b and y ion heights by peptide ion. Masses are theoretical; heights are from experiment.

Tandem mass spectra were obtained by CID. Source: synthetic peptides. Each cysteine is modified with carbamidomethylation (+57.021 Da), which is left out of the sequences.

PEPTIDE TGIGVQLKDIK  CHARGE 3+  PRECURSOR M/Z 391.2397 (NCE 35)
130.60 : 10 y2²⁺
159.08 : 120 b2
260.20 : 559 y2
272.16 : 90 b3
329.18 : 10 b4
372.73 : 20 y6²⁺
422.27 : 40 y7²⁺
428.25 : 20 b5
450.78 : 939 y8²⁺
456.76 : 889 b9²⁺
507.32 : 999 y9²⁺
535.83 : 579 y10²⁺

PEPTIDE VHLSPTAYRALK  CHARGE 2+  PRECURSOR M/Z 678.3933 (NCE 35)
237.13 : 530 b2
260.20 : 24 y2
331.23 : 24 y3
350.22 : 554 b3
361.22 : 12 y6²⁺
435.23 : 24 b8²⁺
437.25 : 253 b4
460.27 : 48 y8²⁺
487.34 : 60 y4
503.79 : 36 y9²⁺
513.28 : 36 b9²⁺
534.30 : 36 b5
548.80 : 120 b10²⁺
560.33 : 156 y10²⁺
605.34 : 373 b11²⁺
628.86 : 433 y11²⁺
635.35 : 72 b6
650.40 : 205 y5
706.39 : 36 b7
721.44 : 24 y6
822.48 : 36 y7
869.45 : 48 b8
919.54 : 999 y8
1006.57 : 963 y9
1025.55 : 48 b9
1096.59 : 48 b10
1119.65 : 891 y10
1209.67 : 96 b11

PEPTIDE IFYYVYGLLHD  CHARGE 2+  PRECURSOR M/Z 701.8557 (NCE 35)
261.16 : 203 b2
271.10 : 78 y2
384.19 : 109 y3
408.72 : 31 y7²⁺
424.22 : 187 b3
497.27 : 140 y4
554.29 : 546 y5
571.78 : 265 y9²⁺
587.29 : 187 b4
635.34 : 999 b10²⁺
645.31 : 328 y10²⁺
686.35 : 515 b5
717.36 : 687 y6
816.43 : 328 y7
849.42 : 343 b6
906.44 : 125 b7
979.49 : 390 y8
1019.52 : 109 b8
1132.61 : 156 b9
1142.55 : 734 y9
1289.62 : 31 y10